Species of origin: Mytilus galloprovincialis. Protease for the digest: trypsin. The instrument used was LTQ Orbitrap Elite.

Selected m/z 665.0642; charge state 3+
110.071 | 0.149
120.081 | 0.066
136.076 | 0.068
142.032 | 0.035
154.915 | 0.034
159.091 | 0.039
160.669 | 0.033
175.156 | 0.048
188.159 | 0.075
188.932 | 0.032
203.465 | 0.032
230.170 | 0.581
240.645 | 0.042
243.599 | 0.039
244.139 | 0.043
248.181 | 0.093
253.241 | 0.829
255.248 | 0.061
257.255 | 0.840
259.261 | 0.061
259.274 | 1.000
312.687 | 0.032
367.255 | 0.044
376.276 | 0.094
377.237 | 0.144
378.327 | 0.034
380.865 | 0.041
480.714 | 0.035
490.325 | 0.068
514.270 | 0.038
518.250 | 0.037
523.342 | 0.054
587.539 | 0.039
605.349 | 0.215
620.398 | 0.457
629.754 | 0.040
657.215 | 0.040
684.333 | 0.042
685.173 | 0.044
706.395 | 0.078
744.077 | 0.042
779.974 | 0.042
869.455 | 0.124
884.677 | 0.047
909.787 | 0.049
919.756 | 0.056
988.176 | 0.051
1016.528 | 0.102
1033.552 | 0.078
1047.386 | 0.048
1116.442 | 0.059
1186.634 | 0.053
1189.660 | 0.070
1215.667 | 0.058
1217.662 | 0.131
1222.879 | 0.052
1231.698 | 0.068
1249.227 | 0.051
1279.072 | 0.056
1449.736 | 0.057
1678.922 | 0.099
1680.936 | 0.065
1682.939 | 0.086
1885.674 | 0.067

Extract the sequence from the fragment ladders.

The neutral mass is 1992.171 Da for the 3+ precursor at m/z 665.0642.

y ions read from the C-terminal end; the starting point is water plus a proton (19.018):
y1 376.276: +357.258 = K(+229.16)
y2 523.342: +147.066 = F
y3 620.398: +97.056 = P
Going from the last y ion to the whole peptide (MH+): 1372.78 = a gap, not read here

b series, read from the N-terminus, beginning at a proton (1.007):
b1 377.237: +376.230 = F with the terminal +229.16
b2 490.325: +113.088 = L/I
b3 605.349: +115.024 = D
b4 706.395: +101.046 = T
b5 869.455: +163.060 = Y
b6 1016.528: +147.073 = F

Given the precursor mass, the b ion at 1016.528 and the y ion at 620.398 break bonds that are 357.26 apart: K(+229.16)

Match: (tmt)-FIDTYFK(tmt)PFK(tmt), calculated mass 1992.169 Da. Caveat: nothing in these steps tells L from I.

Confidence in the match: 99%
Peak identities: imm. F = 120.081; imm. Y = 136.076; intact tag = 230.170; y1 = 376.276; b1 = 377.237; b2 = 490.325; y2 = 523.342; b3 = 605.349; y3 = 620.398; b4 = 706.395; b5 = 869.455; b6 = 1016.528